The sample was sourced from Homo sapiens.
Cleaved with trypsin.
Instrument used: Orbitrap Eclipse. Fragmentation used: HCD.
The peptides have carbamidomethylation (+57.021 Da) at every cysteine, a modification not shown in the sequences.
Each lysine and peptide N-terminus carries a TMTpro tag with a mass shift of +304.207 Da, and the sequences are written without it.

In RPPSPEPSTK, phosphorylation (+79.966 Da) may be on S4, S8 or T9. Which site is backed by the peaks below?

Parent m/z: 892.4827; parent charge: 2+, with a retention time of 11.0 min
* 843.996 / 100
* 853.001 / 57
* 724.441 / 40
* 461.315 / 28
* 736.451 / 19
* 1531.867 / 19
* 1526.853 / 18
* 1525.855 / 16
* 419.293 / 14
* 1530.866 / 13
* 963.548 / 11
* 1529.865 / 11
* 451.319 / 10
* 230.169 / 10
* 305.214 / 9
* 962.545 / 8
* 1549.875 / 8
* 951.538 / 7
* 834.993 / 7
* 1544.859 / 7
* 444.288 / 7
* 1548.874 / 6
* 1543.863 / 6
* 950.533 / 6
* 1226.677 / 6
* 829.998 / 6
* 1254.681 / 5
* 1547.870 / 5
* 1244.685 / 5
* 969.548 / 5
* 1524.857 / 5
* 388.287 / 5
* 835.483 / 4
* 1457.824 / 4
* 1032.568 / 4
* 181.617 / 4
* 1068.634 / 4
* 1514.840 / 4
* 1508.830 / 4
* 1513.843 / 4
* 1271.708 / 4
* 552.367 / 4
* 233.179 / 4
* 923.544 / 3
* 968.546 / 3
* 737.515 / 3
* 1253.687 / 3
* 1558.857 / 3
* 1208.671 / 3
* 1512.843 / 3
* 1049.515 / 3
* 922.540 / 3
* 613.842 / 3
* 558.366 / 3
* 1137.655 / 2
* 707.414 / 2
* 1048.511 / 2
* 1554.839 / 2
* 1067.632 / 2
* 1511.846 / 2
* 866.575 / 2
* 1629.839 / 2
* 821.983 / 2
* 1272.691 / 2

The answer is S4, corresponding to RPPS(ph)PEPSTK. Evidence: y4 at 736.451, y6 at 962.545 and b6 at 1048.511. Fits S4. Does not fit S8. On the basis of y2 at 552.367, y4 at 736.451 and y6 at 962.545, the site that fits is S4, not T9.

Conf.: 0.99
Peak identities: b4-H3PO4 724.44, b1 461.32, y4 736.45, y1 451.32, whole tag 305.21, y6 962.55, b6-H3PO4 950.53, y2 552.37, b6 isotope 1049.52, b2 558.37, b6 1048.51